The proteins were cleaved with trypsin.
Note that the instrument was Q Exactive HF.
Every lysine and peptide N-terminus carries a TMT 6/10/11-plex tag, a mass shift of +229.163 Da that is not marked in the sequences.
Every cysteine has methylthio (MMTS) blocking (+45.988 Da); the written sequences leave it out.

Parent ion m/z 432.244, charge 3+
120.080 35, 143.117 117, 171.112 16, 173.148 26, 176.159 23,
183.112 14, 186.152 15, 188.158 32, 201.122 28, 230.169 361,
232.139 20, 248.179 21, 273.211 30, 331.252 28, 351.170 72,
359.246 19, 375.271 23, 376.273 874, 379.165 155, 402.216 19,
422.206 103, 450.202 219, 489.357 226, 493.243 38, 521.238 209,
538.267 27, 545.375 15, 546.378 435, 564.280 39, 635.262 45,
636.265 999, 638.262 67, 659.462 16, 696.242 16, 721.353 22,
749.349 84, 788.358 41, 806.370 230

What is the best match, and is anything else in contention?
#1 CAADLGLK - 99%

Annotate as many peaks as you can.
{"636.27": "b4", "376.27": "y1", "546.38": "y3", "230.17": "intact tag", "806.37": "b6", "489.36": "y2", "450.20": "b2", "521.24": "b3", "379.17": "b1", "143.12": "internal LG-28", "422.21": "a2", "749.35": "b5", "351.17": "a1", "788.36": "b6-18", "493.24": "a3", "721.35": "a5", "359.25": "y1-17", "171.11": "internal LG", "659.46": "y4"}

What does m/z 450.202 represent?
The ion b2 accounts for m/z 450.202: the first 2 residues (CA), charge 1+.

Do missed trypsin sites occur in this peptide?
Missed sites: 0.

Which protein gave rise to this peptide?
Adenosine 5'-monophosphoramidase HINT1 (Hint1, P70349, Mus musculus), residues 84 to 91; it is shared, with other genes numbering 1.

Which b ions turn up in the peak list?
b1, b2, b3, b4, b5 and b6.